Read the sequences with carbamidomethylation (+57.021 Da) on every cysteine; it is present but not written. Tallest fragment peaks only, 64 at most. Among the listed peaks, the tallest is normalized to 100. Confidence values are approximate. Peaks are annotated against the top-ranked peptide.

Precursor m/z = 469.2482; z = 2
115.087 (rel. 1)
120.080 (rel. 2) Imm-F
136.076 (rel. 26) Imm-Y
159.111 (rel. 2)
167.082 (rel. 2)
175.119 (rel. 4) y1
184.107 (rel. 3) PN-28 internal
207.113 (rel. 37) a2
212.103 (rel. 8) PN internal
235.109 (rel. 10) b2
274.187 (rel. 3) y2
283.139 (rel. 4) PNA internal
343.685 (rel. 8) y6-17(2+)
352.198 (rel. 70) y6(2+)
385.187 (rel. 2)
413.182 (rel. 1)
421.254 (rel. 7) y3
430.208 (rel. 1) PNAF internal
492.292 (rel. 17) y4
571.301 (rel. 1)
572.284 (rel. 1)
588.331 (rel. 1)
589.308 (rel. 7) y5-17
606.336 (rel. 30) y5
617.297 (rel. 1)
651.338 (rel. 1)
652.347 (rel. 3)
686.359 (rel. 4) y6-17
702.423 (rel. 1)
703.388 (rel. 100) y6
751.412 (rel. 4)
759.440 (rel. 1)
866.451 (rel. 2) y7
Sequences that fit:
#1 AYPNAFVR 0.99
Mods: none
Theoretical neutral mass: 936.4818 Da
Intensity explained: 93%
Precursor neutral mass: 936.482 Da
Residues whose order the peaks leave open: none

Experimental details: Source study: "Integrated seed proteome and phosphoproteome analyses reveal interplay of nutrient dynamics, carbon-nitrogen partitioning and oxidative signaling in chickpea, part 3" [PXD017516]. Origin (species): Cicer arietinum. Cleaved with trypsin. The experiment used TripleTOF 6600 as its mass spectrometer.